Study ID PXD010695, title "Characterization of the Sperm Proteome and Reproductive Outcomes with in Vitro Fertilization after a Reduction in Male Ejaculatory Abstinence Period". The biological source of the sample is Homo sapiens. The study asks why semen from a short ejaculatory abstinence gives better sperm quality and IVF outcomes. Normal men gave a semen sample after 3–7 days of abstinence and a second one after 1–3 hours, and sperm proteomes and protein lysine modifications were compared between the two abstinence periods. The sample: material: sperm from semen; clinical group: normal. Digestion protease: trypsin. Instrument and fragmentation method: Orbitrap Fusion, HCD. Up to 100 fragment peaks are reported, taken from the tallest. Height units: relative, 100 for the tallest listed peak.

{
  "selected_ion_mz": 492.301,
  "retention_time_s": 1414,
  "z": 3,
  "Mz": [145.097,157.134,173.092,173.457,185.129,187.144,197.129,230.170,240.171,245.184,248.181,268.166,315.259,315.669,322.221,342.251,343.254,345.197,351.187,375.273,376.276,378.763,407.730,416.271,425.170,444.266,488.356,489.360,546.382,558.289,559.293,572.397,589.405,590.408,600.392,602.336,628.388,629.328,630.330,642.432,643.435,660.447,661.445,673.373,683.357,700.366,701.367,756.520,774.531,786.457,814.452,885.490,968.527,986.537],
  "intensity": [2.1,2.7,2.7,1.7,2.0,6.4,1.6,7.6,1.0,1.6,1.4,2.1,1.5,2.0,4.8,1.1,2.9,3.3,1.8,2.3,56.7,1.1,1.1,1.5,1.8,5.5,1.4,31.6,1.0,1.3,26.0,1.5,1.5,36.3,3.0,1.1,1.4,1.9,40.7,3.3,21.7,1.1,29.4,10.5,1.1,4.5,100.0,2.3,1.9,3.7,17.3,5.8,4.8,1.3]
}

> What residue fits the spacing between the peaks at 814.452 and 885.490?
Observed 71.038, residue mass 71.037, matched to alanine (A).

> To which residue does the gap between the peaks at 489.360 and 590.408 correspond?
The gap amounts to 101.048; the matching residue is threonine (T) at residue mass 101.048.

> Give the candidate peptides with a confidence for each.
[TMT6plex]-MAREPATLK[TMT6plex] 90%

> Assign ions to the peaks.
376.276 y1+
489.360 y2+
245.184 y2++
590.408 y3+
661.445 y4+
444.266 y6++
814.452 b5+
407.730 b5++
885.490 b6+
986.537 b7+
572.397 y3-H2O+
643.435 y4-H2O+
322.221 y4-H2O++
700.366 b4-NH3+
968.527 b7-H2O+
145.097 internal-AT-CO
173.092 internal-AT
230.170 cleaved tag

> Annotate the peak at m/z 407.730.
mz=407.730; ion=b5++; description=the first 5 residues (MAREP), charge 2+

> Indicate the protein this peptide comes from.
Apolipoprotein A-V (APOA5, Q6Q788), residues 49 to 57.